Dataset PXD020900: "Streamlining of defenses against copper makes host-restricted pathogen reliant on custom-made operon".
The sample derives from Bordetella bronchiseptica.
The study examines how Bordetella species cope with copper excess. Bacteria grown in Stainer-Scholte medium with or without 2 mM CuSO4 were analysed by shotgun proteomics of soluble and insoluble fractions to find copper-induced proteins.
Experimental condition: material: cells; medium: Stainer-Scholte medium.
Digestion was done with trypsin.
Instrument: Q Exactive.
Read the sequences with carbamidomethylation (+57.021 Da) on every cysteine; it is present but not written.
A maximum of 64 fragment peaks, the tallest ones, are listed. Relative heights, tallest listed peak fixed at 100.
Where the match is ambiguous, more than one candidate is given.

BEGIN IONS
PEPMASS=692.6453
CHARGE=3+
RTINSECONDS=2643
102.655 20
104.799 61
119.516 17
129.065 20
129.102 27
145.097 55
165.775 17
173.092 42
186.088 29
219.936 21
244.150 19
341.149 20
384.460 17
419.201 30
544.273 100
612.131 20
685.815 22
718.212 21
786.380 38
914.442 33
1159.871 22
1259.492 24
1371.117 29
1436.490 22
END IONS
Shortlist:
1. TASGEGSASANASAGAGGQPGADGK (low, 60%)
Precursor neutral mass: 2074.914 Da
Fragment matches: y6 544.273, y9 786.380, y11 914.442, b2 173.092, y1-H2O 129.102, a2 145.097, internal GAG 186.088